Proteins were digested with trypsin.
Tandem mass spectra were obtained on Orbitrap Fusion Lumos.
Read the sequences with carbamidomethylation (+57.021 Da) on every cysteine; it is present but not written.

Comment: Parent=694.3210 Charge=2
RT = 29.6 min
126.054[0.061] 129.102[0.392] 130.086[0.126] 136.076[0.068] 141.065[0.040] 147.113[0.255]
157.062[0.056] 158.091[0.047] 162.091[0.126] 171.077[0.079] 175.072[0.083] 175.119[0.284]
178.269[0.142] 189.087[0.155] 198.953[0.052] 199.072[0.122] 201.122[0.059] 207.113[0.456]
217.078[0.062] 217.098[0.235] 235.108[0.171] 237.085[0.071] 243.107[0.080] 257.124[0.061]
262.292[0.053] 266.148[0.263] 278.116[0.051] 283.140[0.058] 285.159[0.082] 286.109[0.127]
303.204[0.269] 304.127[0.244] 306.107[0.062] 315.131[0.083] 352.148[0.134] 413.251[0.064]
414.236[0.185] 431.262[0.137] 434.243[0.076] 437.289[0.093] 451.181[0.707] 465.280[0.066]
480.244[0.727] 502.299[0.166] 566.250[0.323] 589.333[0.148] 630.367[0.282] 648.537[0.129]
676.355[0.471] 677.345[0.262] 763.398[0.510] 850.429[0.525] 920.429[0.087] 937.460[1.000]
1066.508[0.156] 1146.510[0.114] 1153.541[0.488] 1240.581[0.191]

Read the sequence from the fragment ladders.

In neutral form, the 2+ precursor at m/z 694.3210 has a mass of 1386.627 Da.

y ions in order from the C-terminus, measured from water plus a proton (19.018):
y1 147.113: +128.095 = K
y 303.204: +156.091 = a mass that would fit R, or G + V
y 431.262: +128.058 = Q
y 502.299: +71.037 = A
y 589.333: +87.034 = S
y 676.355: +87.022 = S
y 763.398: +87.043 = S
y 850.429: +87.031 = S
y 937.460: +87.031 = S
y 1066.508: +129.048 = E
y 1153.541: +87.033 = S
y 1240.581: +87.040 = S
From the last y ion up to MH+: 147.05 = F

b-ion series, N-terminus onward, starting at 1.007 (a proton):
b2 235.108: +234.101 = a mass that would fit A + Y, or F + S, or H + P
b4 451.181: +216.073 = a mass that would fit D + T, or E + S

Partial sequence: FSSESSSSSAQ<156.091>K.

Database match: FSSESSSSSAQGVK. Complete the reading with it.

- GV: calculated 156.090, observed 156.091
Its calculated mass is 1386.626 Da, and the precursor gives 1386.627.

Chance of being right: 0.99
Fragment ions: 937.460 y10; 451.181 b4; 850.429 y9; 763.398 y8; 1153.541 y12; 676.355 y7; 207.113 a2; 129.102 y1-H2O; 303.204 y3; 147.113 y1; 304.127 b3-H2O; 217.098 b2-H2O; 1240.581 y13; 414.236 y4-NH3; 235.108 b2; 502.299 y5; 1066.508 y11; 589.333 y6; 431.262 y4; 130.086 y1-NH3; 920.429 y10-NH3; 175.072 int SS; 285.159 int QGV; 413.251 y4-H2O; 257.124 int AQG; 157.062 int SS-H2O